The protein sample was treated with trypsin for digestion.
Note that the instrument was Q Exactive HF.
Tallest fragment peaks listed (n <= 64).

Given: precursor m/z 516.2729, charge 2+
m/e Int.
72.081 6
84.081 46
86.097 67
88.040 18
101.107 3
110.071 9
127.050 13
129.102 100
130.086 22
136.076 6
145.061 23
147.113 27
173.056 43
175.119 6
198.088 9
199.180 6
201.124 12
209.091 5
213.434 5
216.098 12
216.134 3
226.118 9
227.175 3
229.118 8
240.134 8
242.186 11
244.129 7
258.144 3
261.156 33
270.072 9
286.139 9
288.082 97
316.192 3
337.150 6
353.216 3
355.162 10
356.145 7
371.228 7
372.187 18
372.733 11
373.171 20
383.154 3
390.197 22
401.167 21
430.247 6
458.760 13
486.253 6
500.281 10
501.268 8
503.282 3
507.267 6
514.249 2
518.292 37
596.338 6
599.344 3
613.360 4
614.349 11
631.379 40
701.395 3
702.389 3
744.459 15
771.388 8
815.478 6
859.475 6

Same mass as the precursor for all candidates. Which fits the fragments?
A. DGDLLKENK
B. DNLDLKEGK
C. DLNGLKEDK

The answer is A. b and y ions matched: 15 for A, 2 for B and 3 for C.

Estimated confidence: 99%
Ion assignments:
y1	147.113
y2	261.156
y3	390.197
y4	518.292
y5	631.379
y5^2	316.192
y6	744.459
y6^2	372.733
y7^2	430.247
y8^2	458.760
b2	173.056
b3	288.082
b4	401.167
b5	514.249
b7	771.388
y1-H2O	129.102
y1-NH3	130.086
y2-NH3	244.129
y3-H2O	372.187
y3-NH3	373.171
y4-H2O	500.281
y4-NH3	501.268
y5-H2O	613.360
y5-NH3	614.349
b3-H2O	270.072
b4-H2O	383.154
a1	88.040
a2	145.061
a5	486.253
prec-H2O^2	507.267
internal-LL-CO	199.180
internal-DL-CO	201.124
internal-LL	227.175
internal-DL	229.118
internal-KE-H2O	240.134
internal-LK	242.186
internal-KE	258.144
internal-GDL	286.139
internal-LKE-H2O	353.216
internal-LKE	371.228
imm K-NH3	84.081
imm L/I	86.097
imm K	101.107